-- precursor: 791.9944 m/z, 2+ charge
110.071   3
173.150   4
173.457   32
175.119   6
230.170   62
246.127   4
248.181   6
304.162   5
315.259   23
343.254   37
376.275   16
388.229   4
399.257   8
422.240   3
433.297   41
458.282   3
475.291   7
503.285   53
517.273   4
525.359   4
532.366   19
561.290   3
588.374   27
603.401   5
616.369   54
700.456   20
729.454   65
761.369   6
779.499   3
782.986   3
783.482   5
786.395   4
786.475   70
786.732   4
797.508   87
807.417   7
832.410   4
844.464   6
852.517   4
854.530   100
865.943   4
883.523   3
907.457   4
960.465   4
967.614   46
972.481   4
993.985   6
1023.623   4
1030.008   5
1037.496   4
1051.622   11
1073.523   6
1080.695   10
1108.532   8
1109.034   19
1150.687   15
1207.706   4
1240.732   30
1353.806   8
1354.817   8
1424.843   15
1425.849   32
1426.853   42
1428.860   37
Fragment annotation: 230.17 [cleaved tag], 315.26 [a1], 343.25 [b1], 376.28 [y1], 399.26 [y6++], 422.24 [internal PPAVG], 433.30 [y2], 475.29 [a2], 503.29 [b2], 532.37 [y3], 588.37 [a3], 603.40 [y4], 616.37 [b3], 700.46 [y5], 729.45 [b4], 782.99 [parent-H2O++], 783.48 [parent-NH3++], 786.48 [b5], 797.51 [y6], 854.53 [y7], 883.52 [b6], 967.61 [y8], 1023.62 [a8], 1051.62 [b8], 1080.70 [y9], 1150.69 [b9], 1207.71 [b10], 1240.73 [y10]
Sequences that fit:
1) [+229.1629]-IC[+57.0215]ILGPPAVGK[+229.1629]	confident, 99%
Elemental formula: C67[13C]8H129N15[15N]2O17S
Monoisotopic mass: 1581.9682 Da
Precursor error: +3.8 ppm
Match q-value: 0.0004
Protein: Adenylate kinase 7 (AK7, Q96M32)
Residues: 370-380
Organism: Homo sapiens
Precursor neutral mass: 1581.974 Da

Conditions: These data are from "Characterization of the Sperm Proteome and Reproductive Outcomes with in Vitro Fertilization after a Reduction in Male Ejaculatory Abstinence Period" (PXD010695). Source organism: Homo sapiens. Sample details: material: sperm from semen; clinical group: normal. Digestion enzyme: trypsin. Run on Orbitrap Fusion, fragmented with HCD.